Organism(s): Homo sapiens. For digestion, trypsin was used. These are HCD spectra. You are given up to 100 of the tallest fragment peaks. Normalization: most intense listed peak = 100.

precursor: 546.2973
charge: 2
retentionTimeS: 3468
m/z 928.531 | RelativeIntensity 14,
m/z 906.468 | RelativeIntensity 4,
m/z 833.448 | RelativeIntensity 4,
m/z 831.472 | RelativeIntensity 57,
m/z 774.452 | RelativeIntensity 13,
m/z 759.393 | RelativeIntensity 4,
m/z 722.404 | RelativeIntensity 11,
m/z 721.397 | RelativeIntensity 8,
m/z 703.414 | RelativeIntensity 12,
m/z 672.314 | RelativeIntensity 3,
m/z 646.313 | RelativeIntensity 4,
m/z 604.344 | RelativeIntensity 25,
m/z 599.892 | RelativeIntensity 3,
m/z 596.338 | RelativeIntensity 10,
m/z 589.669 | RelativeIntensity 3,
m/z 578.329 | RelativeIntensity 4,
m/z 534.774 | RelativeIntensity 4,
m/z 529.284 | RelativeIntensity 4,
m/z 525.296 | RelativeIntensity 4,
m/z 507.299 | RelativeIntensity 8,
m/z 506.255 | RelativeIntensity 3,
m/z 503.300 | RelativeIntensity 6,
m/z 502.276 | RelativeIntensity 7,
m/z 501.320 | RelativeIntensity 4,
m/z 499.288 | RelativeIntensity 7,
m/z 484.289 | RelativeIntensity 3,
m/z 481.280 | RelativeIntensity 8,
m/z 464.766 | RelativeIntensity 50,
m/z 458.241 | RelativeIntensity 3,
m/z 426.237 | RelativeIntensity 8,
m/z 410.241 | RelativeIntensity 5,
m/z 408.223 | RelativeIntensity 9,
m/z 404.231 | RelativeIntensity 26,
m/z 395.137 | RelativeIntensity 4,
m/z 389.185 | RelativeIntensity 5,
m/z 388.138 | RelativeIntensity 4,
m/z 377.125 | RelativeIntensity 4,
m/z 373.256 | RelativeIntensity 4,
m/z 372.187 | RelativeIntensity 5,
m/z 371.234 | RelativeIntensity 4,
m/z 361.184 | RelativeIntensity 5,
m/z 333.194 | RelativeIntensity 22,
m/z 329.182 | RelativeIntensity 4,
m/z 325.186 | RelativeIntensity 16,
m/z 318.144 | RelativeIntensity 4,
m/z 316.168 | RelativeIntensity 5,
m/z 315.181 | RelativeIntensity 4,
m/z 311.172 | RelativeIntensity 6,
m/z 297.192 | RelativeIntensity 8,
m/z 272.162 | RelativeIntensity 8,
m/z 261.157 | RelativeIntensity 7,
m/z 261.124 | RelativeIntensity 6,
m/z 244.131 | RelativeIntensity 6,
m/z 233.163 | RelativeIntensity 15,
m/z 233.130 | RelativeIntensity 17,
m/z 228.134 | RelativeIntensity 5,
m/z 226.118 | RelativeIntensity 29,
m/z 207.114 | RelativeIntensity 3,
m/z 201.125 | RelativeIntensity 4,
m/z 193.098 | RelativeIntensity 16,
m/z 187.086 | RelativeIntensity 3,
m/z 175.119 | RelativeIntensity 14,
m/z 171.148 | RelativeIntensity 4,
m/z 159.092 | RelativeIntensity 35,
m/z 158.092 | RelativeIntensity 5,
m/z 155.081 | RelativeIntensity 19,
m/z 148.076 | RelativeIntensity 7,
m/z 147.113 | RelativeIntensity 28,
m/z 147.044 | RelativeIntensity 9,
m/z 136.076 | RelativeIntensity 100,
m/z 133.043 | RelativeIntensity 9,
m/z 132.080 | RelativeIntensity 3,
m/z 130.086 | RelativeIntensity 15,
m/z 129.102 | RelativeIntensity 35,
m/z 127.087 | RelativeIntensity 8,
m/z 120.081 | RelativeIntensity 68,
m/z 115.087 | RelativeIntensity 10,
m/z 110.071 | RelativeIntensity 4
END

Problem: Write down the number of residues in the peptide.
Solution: It contains 10 residues.

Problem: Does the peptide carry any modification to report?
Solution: Nope.

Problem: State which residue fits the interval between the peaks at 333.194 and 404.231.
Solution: The observed gap, 71.037, agrees with the residue mass of alanine (A), 71.037.

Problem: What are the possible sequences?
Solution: YPGAVTVAWK (99%)

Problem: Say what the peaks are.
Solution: 127.087 (internal PG-CO); 129.102 (y_1-H2O); 130.086 (y_1-NH3); 136.076 (immonium Y); 147.113 (y_1); 155.081 (internal PG); 159.092 (immonium W); 201.125 (internal VT); 226.118 (internal PGA); 228.134 (internal GAV); 233.130 (a_2); 261.124 (b_2); 272.162 (internal AVT); 315.181 (y_2-H2O); 316.168 (y_2-NH3); 318.144 (b_3); 325.186 (internal PGAV); 329.182 (internal GAVT); 333.194 (y_2); 361.184 (a_4); 389.185 (b_4); 404.231 (y_3); 426.237 (internal PGAVT); 458.241 (internal TVAW); 464.766 (y_9²⁺); 503.300 (y_4); 604.344 (y_5); 703.414 (y_6); 759.393 (b_8); 774.452 (y_7); 831.472 (y_8); 928.531 (y_9)

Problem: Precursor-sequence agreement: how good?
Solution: Calculation gives m/z 546.2978, hence an error of -1.0 ppm.